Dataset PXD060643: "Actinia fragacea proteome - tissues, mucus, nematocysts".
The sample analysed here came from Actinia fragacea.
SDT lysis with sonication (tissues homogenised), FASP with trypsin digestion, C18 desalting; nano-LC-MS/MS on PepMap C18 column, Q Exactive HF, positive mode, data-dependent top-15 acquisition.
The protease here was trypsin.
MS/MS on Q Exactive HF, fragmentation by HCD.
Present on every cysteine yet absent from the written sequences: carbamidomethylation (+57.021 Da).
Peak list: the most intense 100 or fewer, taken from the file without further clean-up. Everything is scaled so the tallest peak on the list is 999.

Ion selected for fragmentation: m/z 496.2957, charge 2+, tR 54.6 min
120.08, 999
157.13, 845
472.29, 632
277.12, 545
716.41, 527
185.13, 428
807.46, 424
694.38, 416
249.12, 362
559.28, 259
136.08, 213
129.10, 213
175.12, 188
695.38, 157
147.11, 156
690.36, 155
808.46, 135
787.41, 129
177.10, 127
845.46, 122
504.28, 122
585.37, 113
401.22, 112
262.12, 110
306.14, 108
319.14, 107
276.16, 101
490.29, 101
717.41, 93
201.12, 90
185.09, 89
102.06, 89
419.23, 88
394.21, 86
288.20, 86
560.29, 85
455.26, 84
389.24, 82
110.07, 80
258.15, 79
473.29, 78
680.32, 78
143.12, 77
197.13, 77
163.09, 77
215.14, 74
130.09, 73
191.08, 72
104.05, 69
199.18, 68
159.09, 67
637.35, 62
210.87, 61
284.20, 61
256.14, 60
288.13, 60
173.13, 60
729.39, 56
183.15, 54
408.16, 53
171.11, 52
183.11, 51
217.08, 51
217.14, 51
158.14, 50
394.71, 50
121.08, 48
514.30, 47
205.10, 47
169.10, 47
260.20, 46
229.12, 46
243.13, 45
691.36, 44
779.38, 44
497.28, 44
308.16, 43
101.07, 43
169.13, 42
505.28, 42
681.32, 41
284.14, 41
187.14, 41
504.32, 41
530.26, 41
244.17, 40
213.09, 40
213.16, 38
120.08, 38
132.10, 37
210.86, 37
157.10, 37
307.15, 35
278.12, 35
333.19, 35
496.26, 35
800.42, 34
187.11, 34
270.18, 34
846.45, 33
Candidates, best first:
* ALLGFTIEK | firm
Molecular formula: C47H78N10O13; Calculated monoisotopic mass: 990.5750 Da; Precursor mass error: +1.9 ppm
Ion assignments:
102.06: immonium E
120.08: immonium F
121.08: immonium F iso1
129.10: y1-18
130.09: y1-17
147.11: y1
157.13: a2
158.14: a2 iso1
185.13: b2
258.15: y2-18
276.16: y2
284.20: LLG internal
288.13: GFT-18 internal
306.14: GFT internal
307.15: GFT internal iso1
389.24: y3
419.23: LGFT internal
490.29: y4
637.35: y5
694.38: y6
695.38: y6 iso1
807.46: y7
808.46: y7 iso1